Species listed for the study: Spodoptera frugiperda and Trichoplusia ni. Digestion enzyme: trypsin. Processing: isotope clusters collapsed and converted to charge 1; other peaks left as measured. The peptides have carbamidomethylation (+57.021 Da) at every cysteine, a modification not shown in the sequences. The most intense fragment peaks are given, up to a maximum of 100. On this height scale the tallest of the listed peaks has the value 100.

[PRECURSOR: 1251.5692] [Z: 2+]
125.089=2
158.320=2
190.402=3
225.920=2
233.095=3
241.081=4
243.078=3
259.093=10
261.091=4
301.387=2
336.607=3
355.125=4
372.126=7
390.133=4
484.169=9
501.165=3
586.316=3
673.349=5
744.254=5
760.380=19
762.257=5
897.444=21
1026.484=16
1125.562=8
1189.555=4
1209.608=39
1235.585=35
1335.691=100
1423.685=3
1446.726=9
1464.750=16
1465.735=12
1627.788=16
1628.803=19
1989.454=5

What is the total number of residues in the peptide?
Residues: 22.

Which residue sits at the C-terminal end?
The residue is lysine (K).

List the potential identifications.
EMEEQDLYEPLVEHSSGPLGDK, probability 0.99

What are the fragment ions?
233.095 a2, 241.081 int(EE-H2O), 243.078 b2-H2O, 259.093 int(EE), 261.091 b2, 372.126 b3-H2O, 390.133 b3, 501.165 b4-H2O, 586.316 y6, 673.349 y7, 744.254 b6-H2O, 760.380 y8, 762.257 b6, 897.444 y9, 1026.484 y10, 1125.562 y11, 1335.691 y13, 1446.726 y14-H2O, 1464.750 y14, 1627.788 y15, 1628.803 y15 13C

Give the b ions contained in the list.
b2, b3 and b6.

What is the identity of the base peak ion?
m/z 1335.691 corresponds to y13, i.e. the last 13 residues (PLVEHSSGPLGDK), charge 1+.

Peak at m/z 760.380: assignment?
The peak at m/z 760.380 comes from y8, that is, the last 8 residues (SSGPLGDK), charge 1+.